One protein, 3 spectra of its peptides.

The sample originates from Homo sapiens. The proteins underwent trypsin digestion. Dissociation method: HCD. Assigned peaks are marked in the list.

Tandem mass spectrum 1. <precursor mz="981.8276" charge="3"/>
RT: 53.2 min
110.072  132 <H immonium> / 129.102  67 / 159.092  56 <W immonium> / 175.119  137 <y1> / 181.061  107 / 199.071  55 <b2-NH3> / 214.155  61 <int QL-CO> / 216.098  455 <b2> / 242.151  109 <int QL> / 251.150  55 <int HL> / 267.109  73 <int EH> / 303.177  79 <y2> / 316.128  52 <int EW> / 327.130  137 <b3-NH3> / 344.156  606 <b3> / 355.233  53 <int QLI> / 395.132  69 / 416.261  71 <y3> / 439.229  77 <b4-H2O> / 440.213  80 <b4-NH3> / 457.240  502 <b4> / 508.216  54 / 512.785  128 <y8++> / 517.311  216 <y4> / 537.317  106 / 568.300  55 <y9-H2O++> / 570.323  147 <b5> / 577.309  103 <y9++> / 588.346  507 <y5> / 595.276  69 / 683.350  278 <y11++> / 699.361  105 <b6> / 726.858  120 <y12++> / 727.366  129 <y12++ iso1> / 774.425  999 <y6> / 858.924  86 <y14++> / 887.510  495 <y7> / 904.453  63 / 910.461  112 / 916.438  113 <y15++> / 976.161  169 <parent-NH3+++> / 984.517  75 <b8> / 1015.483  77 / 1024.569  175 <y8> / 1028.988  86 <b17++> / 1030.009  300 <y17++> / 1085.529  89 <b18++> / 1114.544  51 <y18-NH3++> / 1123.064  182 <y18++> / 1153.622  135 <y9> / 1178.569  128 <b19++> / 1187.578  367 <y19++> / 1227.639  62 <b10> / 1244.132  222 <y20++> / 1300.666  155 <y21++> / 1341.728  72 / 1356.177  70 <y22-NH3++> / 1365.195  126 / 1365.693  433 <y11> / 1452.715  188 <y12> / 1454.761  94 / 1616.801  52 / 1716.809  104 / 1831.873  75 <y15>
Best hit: SQQLIEWVKDTYSPDEHLWATLQR
Assignment confidence: 0.99

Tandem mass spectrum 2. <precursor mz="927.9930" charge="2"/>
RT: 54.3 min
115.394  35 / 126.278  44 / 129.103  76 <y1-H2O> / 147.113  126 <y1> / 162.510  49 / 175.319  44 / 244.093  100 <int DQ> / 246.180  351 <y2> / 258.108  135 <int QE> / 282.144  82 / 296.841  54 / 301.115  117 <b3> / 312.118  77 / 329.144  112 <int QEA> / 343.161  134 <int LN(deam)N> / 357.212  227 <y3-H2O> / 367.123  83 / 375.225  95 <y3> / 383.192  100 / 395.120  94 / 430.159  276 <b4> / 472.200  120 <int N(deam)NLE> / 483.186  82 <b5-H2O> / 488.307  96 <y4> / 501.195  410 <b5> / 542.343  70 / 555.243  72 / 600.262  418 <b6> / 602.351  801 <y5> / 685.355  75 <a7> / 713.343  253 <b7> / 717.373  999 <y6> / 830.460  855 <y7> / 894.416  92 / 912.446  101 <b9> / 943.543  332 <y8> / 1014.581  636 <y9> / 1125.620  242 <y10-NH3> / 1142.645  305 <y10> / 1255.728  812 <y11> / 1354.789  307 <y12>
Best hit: GDQEAVLQAILN(deam)NLEVK
Assignment confidence: 0.95

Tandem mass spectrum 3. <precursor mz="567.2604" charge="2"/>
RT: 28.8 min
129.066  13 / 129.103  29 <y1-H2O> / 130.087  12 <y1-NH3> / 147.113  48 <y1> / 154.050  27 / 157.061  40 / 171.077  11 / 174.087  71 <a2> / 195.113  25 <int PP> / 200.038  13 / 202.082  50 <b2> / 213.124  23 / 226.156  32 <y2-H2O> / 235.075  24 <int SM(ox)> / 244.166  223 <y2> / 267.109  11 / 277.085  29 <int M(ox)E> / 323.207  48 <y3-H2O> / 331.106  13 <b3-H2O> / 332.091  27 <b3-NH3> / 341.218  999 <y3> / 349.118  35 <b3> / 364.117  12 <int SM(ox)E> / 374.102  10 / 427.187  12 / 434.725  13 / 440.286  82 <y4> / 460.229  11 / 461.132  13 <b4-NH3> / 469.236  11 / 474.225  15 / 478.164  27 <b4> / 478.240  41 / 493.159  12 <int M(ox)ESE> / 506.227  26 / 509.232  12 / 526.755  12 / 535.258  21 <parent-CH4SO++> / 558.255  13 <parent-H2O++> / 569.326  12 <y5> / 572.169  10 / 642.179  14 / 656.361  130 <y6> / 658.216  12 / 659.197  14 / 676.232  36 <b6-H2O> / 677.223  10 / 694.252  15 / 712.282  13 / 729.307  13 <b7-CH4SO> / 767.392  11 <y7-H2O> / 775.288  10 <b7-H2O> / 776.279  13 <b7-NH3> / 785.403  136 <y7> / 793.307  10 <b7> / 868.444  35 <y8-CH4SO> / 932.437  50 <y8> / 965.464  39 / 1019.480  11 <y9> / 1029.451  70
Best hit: NSM(ox)ESEVPPK
Assignment confidence: 0.99

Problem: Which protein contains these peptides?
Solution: Beta-1,3-galactosyl-O-glycosyl-glycoprotein beta-1,6-N-acetylglucosaminyltransferase 3 (GCNT3, O95395).

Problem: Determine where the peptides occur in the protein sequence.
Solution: GDQEAVLQAILNNLEVK (76-92), NSMESEVPPK (250-259), SQQLIEWVKDTYSPDEHLWATLQR (315-338).

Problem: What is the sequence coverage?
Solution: 51 out of 438 residues (12%).